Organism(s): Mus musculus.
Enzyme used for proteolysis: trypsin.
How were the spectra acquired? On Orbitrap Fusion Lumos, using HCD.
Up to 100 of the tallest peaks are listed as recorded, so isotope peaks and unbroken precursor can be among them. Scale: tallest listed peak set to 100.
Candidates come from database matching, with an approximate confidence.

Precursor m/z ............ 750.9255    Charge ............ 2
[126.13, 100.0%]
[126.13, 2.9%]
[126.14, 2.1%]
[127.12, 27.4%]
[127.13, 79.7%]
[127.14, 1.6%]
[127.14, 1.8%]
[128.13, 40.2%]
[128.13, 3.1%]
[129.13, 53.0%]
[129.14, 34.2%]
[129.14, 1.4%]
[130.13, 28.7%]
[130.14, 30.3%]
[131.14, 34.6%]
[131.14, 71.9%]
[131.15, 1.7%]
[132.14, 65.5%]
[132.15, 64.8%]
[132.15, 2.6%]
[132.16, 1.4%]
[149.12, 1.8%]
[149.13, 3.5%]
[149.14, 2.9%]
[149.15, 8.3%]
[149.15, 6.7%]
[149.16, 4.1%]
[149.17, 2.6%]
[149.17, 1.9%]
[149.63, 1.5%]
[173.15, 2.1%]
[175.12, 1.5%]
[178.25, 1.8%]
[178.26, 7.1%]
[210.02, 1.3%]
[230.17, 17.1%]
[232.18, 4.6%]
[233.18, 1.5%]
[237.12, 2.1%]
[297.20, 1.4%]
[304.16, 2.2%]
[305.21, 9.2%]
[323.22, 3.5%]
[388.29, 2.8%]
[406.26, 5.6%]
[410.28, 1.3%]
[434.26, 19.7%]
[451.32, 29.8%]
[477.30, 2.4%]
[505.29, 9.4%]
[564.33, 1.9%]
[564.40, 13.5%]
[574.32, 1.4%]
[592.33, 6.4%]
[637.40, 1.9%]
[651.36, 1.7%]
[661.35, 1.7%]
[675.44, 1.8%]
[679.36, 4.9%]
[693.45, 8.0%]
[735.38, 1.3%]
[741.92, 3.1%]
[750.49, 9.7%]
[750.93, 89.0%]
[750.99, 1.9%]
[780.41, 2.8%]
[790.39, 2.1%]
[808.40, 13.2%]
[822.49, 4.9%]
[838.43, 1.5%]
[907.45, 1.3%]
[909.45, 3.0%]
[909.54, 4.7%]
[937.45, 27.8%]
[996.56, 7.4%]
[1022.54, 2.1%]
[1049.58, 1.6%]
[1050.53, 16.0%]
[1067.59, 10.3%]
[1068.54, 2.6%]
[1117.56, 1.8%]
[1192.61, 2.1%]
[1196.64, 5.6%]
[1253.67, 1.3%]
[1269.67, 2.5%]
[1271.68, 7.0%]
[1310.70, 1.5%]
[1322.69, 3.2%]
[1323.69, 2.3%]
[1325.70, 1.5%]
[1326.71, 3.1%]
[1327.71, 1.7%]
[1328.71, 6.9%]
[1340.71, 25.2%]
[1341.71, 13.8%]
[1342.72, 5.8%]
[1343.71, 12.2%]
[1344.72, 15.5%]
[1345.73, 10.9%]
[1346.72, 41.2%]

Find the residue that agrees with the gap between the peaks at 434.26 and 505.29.
The spacing comes out at 71.03. That corresponds to alanine (A), residue mass 71.04.

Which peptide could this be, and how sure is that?
[TMTpro]-EASSEELK[TMTpro] (0.99)

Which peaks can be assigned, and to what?
y1 +K[TMTpro] 451.32, y2 +L 564.40, y3 +E 693.45, y4 +E 822.49, y6 +SS 996.56, y7 +A 1067.59, b1 +[TMTpro]-E 434.26, b2 +A 505.29, b3 +S 592.33, b4 +S 679.36, b5 +E 808.40, b6 +E 937.45, b7 +L 1050.53, y3-H2O 675.44, y7-H2O 1049.58, b3-H2O 574.32, b4-H2O 661.35, b5-H2O 790.39, a1 406.26, a2 477.30, a3 564.33, a4 651.36, a5 780.41, a6 909.45, a7 1022.54, precursor-H2O 2+ 741.92, precursor 2+ 750.93, intact tag 305.21, reporter ion 126.13, reporter ion 126.13, reporter ion 126.14, reporter ion 127.12, reporter ion 127.13, reporter ion 127.14, reporter ion 127.14, reporter ion 128.13, reporter ion 128.13, reporter ion 129.13, reporter ion 129.14, reporter ion 129.14, reporter ion 130.13, reporter ion 130.14, reporter ion 131.14, reporter ion 131.14, reporter ion 131.15, reporter ion 132.14, reporter ion 132.15, reporter ion 132.15